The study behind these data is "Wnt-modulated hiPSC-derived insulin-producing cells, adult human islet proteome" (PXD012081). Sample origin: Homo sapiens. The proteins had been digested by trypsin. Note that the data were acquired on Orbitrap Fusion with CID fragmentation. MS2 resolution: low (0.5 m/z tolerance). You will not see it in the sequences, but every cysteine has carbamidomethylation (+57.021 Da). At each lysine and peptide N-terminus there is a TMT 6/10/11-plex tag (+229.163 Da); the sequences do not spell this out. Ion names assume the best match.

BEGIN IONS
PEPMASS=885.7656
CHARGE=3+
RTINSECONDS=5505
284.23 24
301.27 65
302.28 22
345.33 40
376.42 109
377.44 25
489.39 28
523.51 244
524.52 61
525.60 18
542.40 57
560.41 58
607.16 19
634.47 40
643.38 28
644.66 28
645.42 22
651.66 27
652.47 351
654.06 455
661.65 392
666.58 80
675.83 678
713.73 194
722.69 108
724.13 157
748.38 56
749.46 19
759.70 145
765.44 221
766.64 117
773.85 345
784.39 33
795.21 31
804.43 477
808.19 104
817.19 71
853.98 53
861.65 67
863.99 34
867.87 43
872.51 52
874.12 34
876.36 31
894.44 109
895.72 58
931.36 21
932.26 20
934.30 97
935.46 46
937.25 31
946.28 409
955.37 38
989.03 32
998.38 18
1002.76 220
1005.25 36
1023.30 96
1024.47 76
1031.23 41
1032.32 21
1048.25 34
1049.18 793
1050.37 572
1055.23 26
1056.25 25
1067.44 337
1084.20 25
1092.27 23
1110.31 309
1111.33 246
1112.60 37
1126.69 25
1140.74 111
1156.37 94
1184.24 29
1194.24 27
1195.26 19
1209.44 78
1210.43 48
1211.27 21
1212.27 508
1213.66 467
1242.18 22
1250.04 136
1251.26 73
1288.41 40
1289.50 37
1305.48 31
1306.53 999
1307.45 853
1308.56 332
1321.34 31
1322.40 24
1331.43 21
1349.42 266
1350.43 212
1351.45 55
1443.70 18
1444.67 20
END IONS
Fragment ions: 376.42 -> y1 +K, 652.47 -> y3 +EF, 765.44 -> y4 +I, 894.44 -> y5 +E, 1023.30 -> y6 +E, 1110.31 -> y7 +S, 1209.44 -> y8 +V, 1306.53 -> y9 +P, 654.06 -> y9²⁺, 1443.70 -> y10 +H, 722.69 -> y10²⁺, 1156.37 -> y19²⁺, 934.30 -> b8, 1049.18 -> b9 +D, 1212.27 -> b10 +Y, 1349.42 -> b11 +H, 724.13 -> b12²⁺ +P, 773.85 -> b13²⁺ +V, 946.28 -> b16²⁺ +SEE, 1002.76 -> b17²⁺ +I, 1067.44 -> b18²⁺ +E, 1140.74 -> b19²⁺ +F, 876.36 -> y5-H2O, 1331.43 -> b11-H2O, 713.73 -> y10-NH3²⁺ or y10-H2O²⁺, 808.19 -> b14-H2O²⁺ or b14-NH3²⁺, 377.44 -> y1 M+1, 935.46 -> b8 M+1, 1024.47 -> y6 M+1, 1050.37 -> b9 M+1, 1111.33 -> y7 M+1, 1210.43 -> y8 M+1, 1307.45 -> y9 M+1, 1350.43 -> b11 M+1, 1444.67 -> y10 M+1
Candidate: DGSATSGEDYHPVSEEIEFK
Certainty: secure
Also possible: none
Modified residues: only the fixed ones; Molecular formula: C110[13C]8H177N25[15N]2O42; Backbone bonds with an ion: 13 of 19; Protein match: FRAS1-related extracellular matrix protein 2 (FREM2, Q5SZK8); Location: 2294-2313; Protein's organism: Homo sapiens